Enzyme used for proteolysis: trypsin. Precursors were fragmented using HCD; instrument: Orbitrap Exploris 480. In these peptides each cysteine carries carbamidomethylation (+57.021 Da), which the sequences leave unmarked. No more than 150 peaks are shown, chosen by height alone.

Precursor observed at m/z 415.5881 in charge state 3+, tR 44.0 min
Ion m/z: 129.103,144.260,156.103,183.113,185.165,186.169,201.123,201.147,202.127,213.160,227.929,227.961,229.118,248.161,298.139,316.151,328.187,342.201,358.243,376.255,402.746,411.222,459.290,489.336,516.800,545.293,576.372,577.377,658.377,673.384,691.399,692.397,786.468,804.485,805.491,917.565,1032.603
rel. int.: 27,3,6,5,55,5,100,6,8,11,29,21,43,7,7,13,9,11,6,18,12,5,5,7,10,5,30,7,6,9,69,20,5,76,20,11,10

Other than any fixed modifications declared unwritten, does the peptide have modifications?
No modification to report.

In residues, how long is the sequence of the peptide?
It contains 11 residues.

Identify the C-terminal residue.
K, that is, lysine.

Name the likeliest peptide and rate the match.
VLDILDSIKTK
Match confidence: 0.99

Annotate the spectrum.
y1-H2O 129.10, SI-H2O internal 183.11, a2 185.17, a2 isotope 186.17, SI internal 201.12, SI internal isotope 202.13, b2 213.16, LD internal 229.12, y2 248.16, LDS-H2O internal 298.14, LDS internal 316.15, b3 328.19, LDI internal 342.20, y3-H2O 358.24, y3 376.26, y7++ 402.75, y8++ 459.29, y4 489.34, y9++ 516.80, y5 576.37, y5 isotope 577.38, y6-H2O 673.38, y6 691.40, y6 isotope 692.40, y7-H2O 786.47, y7 804.49, y7 isotope 805.49, y8 917.57, y9 1032.60

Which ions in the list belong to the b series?
b2 and b3.

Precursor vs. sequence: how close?
The calculated m/z comes out at 415.5869, for an error of +3.0 ppm.